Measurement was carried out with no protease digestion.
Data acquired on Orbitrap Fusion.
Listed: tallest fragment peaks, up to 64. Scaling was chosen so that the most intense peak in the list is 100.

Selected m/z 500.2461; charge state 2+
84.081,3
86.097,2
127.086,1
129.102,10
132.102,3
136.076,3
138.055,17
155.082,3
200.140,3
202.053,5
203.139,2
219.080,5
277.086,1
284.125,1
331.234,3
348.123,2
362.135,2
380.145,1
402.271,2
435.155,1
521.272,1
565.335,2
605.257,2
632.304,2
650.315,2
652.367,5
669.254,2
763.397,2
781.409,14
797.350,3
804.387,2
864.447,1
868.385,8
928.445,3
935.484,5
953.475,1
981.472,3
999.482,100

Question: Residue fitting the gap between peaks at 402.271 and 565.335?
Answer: The two peaks differ by 163.064; this matches tyrosine (Y), residue mass 163.063.

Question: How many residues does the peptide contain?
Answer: Residues: 9.

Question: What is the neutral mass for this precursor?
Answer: Evaluating 2 × (m/z − 1.00728) gives 998.478 Da.

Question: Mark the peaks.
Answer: 84.081 = imm(K-17); 86.097 = imm(L/I); 132.102 = y1; 136.076 = imm(Y); 155.082 = b2-64; 203.139 = y2; 219.080 = b2; 284.125 = b3-64; 331.234 = y3; 348.123 = b3; 362.135 = int. ESY-18; 380.145 = int. ESY; 402.271 = y4; 435.155 = b4; 565.335 = y5; 605.257 = b6-64; 652.367 = y6; 669.254 = b6; 763.397 = y7-18; 781.409 = y7; 797.350 = b7; 804.387 = b8-64; 864.447 = y8-64; 868.385 = b8; 928.445 = y8; 999.482 = precursor

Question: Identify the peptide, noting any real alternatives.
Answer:
- AM[Oxidation]ESYAKAL: high

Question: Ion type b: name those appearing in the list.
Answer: b2, b3, b4, b6, b7 and b8.

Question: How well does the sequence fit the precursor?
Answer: Using the theoretical m/z of 500.2444, one obtains an error of +3.4 ppm.